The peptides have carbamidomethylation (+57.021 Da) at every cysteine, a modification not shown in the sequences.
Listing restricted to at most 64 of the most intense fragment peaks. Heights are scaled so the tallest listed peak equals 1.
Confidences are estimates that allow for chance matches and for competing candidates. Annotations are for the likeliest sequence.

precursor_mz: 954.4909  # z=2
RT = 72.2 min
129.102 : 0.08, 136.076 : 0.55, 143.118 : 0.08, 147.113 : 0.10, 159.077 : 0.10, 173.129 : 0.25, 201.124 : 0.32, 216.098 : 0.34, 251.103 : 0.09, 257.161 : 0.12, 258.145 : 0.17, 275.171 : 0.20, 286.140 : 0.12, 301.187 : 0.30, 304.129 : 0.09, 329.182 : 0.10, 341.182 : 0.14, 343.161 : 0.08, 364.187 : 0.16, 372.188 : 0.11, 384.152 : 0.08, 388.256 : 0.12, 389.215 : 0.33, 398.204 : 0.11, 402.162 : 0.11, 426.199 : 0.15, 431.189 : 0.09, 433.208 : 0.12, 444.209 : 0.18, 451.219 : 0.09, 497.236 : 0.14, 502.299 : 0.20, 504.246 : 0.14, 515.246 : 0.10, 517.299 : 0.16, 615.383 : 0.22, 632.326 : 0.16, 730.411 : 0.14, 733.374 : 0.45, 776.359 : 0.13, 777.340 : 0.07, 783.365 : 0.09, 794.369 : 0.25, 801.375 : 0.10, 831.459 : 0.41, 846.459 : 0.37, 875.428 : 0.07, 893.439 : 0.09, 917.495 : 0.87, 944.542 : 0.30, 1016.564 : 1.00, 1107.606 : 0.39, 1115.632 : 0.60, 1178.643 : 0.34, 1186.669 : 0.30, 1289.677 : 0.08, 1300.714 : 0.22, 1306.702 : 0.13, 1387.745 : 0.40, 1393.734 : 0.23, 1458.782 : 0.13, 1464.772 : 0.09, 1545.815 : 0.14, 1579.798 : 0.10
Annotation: 147.11 (y1) | 275.17 (y2) | 389.22 (y3) | 502.30 (y4) | 615.38 (y5) | 730.41 (y6) | 831.46 (y7) | 944.54 (y8) | 1107.61 (y9) | 1178.64 (y10) | 1306.70 (y11) | 1393.73 (y12) | 1464.77 (y13) | 1579.80 (y14) | 159.08 (b2) | 216.10 (b3) | 329.18 (b4) | 444.21 (b5) | 515.25 (b6) | 801.38 (b9) | 129.10 (y1-H2O) | 257.16 (y2-H2O) | 258.15 (y2-NH3) | 372.19 (y3-NH3) | 1289.68 (y11-NH3) | 426.20 (b5-H2O) | 497.24 (b6-H2O) | 783.37 (b9-H2O) | 301.19 (a4) | 286.14 (GID internal) | 343.16 (GGID internal) | 402.16 (DASQ internal) | 136.08 (imm Y)
Sequences that fit:
#1 TGGIDASQAYITDLLNQK (99%)
Modifications: none
Precursor mass error: +1.9 ppm
Bonds covered: 16 of 17
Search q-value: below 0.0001
Organism: Sulfurospirillum multivorans

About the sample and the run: The study covers Sulfurospirillum multivorans and Sulfurospirillum cavolei NBRC 109482. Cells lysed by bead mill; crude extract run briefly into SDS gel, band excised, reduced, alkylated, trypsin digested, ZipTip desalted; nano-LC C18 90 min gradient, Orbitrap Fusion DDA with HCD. Experimental condition: material: cells; extract: crude extract, short SDS gel cleanup. Proteolytic enzyme: trypsin. These are HCD spectra acquired on Orbitrap Fusion.